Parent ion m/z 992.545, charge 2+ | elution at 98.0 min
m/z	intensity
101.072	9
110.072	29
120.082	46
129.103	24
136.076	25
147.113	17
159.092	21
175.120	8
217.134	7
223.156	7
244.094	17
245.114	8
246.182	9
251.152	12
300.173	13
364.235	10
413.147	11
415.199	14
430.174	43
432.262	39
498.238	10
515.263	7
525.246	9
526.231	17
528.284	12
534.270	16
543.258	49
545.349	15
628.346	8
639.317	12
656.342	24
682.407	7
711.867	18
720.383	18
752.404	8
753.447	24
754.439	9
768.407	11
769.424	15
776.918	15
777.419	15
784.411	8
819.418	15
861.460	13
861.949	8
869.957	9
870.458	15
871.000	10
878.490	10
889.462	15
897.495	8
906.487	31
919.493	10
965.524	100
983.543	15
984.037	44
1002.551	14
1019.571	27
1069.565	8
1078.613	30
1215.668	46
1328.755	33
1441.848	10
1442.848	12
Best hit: QDWLILHIPDAHLWVK, confident, 99%
Modified residues: none
Elemental formula: C96H142N24O22
Theoretical neutral mass: 1983.0731 Da
Share of listed intensity explained: 85%
Cleavages seen: 13 of 15
Protein match: Small ribosomal subunit protein mS29 (DAP3, P51398)
Location: 148-163
Organism: Homo sapiens
Observed mass: 1983.075 Da
Stretches of unproven order: Q1-D2, P9-D10
Fragment assignments: 101.072 a1 | 110.072 H immonium | 129.103 y1-H2O | 147.113 y1 | 159.092 W immonium | 223.156 int. LH-CO | 244.094 b2 | 246.182 y2 | 251.152 int. LH | 300.173 int. WL | 364.235 int. ILH | 413.147 b3-NH3 | 415.199 int. DWL | 430.174 b3 | 432.262 y3 | 515.263 a4 | 525.246 b4-H2O | 526.231 b4-NH3 | 528.284 int. DWLI | 534.270 int. PDAHL | 543.258 b4 | 545.349 y4 | 628.346 a5 | 639.317 b5-NH3 | 656.342 b5 | 682.407 y5 | 711.867 b12-NH3^2+ | 720.383 b12^2+ | 752.404 b6-NH3 | 753.447 y6 | 768.407 b13-NH3^2+ | 769.424 b6 | 776.918 b13^2+ | 777.419 b13^2+ iso1 | 869.957 b14^2+ | 870.458 b14^2+ iso1 | 871.000 y14^2+ | 878.490 a7 | 889.462 b7-NH3 | 906.487 b7 | 919.493 b15^2+ | 965.524 y8 | 983.543 parent-H2O^2+ | 984.037 parent-NH3^2+ | 1002.551 b8-NH3 | 1019.571 b8 | 1078.613 y9 | 1215.668 y10 | 1328.755 y11 | 1441.848 y12 | 1442.848 y12 iso1

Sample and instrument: The sample was obtained from Homo sapiens. Sample conditions: material: kidney tissue; method: LC-MS/MS, Q Exactive HF. enzyme=trypsin. The fragments were produced by HCD.